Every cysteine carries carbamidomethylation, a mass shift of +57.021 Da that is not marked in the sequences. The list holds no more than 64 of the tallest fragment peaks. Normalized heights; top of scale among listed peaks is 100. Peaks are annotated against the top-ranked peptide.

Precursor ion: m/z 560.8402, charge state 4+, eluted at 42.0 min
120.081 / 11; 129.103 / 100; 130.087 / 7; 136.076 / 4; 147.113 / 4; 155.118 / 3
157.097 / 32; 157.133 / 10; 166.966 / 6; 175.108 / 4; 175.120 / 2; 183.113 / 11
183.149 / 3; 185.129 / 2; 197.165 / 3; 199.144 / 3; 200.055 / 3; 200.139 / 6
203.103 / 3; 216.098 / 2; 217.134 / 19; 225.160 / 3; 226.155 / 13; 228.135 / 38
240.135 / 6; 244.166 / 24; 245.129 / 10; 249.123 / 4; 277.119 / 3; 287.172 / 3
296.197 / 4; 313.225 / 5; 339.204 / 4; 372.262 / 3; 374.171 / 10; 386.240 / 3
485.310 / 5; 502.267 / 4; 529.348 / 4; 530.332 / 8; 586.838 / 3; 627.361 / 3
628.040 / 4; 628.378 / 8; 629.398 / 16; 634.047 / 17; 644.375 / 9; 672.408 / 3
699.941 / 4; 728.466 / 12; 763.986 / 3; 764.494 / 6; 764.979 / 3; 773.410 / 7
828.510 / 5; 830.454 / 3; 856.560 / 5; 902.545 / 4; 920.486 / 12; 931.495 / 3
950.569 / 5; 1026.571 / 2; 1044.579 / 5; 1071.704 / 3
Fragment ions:
y1 +K: 147.113
y2 +P: 244.166
y3 +K: 372.262
y5 +SA: 530.332
y6 +V: 629.398
y7 +V: 728.466
y8 +K: 856.560
y13^2: 699.941
y14^2 +K: 763.986
y15^2 +E: 828.510
y17^2 +PF: 950.569
y17^3: 634.047
b2 +GV: 157.097
b3 +A: 228.135
y1-NH3: 130.087
y2-H2O: 226.155
a2: 129.103
a3: 200.139
AL-CO internal: 157.133
AL internal: 185.129
VV internal: 199.144
SQ internal: 216.098
PF-CO internal: 217.134
PF internal: 245.129
FE-CO internal: 249.123
FE internal: 277.119
SAK internal: 287.172
PFE internal: 374.171
VSAK internal: 386.240
PFEK internal: 502.267
imm F: 120.081
y14^2+i: 764.494
Proposed peptide: GVALPFEKSQLTLKVVSAKPK
Reliability: firm
PTMs: none
Precursor mass error: +0.6 ppm
Intensity explained: 73%
Protein match: NEDD4-like E3 ubiquitin-protein ligase WWP2 (WWP2, O00308)
Location: 10-30
Protein's organism: Homo sapiens
Residues whose order the peaks leave open: G1-V2, P5-F6, S9-L13, S17-A18

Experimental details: In terms of species, the sample is from Homo sapiens. The fragments were produced by HCD.